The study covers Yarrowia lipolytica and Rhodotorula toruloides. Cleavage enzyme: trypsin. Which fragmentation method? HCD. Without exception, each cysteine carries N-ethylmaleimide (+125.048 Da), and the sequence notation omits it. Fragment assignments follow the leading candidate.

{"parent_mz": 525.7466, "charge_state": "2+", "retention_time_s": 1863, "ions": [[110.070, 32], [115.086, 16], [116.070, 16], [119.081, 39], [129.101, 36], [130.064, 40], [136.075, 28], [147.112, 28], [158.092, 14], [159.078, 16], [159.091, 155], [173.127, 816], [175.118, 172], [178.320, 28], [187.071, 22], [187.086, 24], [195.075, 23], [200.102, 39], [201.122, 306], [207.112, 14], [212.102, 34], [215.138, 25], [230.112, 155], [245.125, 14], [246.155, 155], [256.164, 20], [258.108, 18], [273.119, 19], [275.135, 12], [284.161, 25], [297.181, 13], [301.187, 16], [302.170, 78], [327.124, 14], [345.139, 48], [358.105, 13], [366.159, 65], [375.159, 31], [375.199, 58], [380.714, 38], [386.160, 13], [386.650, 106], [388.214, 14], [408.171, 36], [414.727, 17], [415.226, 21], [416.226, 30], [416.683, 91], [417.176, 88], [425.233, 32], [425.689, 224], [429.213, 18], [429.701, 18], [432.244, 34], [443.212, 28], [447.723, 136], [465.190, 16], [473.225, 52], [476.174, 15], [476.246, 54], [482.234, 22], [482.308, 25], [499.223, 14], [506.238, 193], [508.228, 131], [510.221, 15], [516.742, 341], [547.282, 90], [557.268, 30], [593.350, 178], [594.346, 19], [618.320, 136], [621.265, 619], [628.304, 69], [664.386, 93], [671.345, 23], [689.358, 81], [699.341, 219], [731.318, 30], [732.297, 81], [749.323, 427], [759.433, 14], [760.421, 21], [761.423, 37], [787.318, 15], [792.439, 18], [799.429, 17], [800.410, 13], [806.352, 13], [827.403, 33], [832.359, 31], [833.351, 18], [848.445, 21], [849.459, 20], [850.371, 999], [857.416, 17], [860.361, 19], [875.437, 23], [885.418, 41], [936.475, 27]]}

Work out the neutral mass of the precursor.
Neutral mass: 1049.479 Da; formula: (m/z − 1.00728) × 2.

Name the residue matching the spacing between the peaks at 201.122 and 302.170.
Measured gap 101.048 versus residue mass 101.048: a match to threonine (T).

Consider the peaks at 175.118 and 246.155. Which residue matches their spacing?
Difference 71.037, in line with alanine (A) (residue mass 71.037).

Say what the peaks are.
175.118 -> y1, 246.155 -> y2, 375.199 -> y3, 506.238 -> y4, 621.265 -> y5, 749.323 -> y6, 850.371 -> y7, 425.689 -> y7 2+, 482.234 -> y8 2+, 201.122 -> b2, 302.170 -> b3, 158.092 -> y1-NH3, 731.318 -> y6-H2O, 732.297 -> y6-NH3, 366.159 -> y6-H2O 2+, 832.359 -> y7-H2O, 833.351 -> y7-NH3, 416.683 -> y7-H2O 2+, 417.176 -> y7-NH3 2+, 473.225 -> y8-H2O 2+, 284.161 -> b3-H2O, 173.127 -> a2, 516.742 -> prec-H2O 2+, 212.102 -> int(TQ-H2O), 215.138 -> int(LT), 230.112 -> int(TQ), 345.139 -> int(TQD)

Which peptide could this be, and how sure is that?
SLTQDMEAR
How sure: 99%
Alternative assignments: none
Likely also present: RAAEEAAWAAAGNTGK, 3+, precursor 525.26. Ions: 147.112 -> y1, 476.246 -> y5, 547.282 -> y6, 557.268 -> b5, 618.320 -> y7, 628.304 -> b6, 689.358 -> y8, 699.341 -> b7, 875.437 -> y9, 885.418 -> b8